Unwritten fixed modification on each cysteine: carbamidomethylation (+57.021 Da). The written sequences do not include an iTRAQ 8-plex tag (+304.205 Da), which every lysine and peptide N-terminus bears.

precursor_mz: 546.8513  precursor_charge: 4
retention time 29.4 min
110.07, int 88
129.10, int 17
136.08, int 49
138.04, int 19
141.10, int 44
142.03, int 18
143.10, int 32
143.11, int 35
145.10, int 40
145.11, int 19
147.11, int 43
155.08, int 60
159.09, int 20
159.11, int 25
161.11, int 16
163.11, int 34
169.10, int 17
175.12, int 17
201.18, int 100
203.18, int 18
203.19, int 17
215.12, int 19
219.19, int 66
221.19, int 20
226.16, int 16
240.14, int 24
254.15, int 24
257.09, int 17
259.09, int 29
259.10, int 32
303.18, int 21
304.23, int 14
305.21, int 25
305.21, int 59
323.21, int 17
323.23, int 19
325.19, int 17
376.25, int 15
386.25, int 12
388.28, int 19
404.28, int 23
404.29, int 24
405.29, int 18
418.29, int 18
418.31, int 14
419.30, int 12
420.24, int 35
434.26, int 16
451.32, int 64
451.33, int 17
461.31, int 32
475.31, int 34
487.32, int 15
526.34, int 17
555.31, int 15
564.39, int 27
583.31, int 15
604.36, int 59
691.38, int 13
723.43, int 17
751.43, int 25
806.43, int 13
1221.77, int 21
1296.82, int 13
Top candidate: VAEFLKPGVALK, probable, 90%
Modified residues: only the fixed ones
Mass error: -2.2 ppm
Explained intensity: 18%
Bond coverage: 7 of 11
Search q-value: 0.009
Neutral mass: 2183.376 Da
Marked peaks: 305.21 = whole tag, 404.28 = b1+, 451.32 = y1+, 475.31 = b2+, 564.39 = y2+, 604.36 = b3+, 723.43 = a4+, 751.43 = b4+, 1296.82 = b6+

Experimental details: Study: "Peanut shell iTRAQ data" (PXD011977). Organism of origin: Arachis hypogaea. Sample conditions: run type: fraction series; material: shell; extract: high-pH reversed-phase peptide fraction; itraq channels: mixed treatment conditions. Protein cleavage by trypsin. Analysis was carried out on TripleTOF 5600.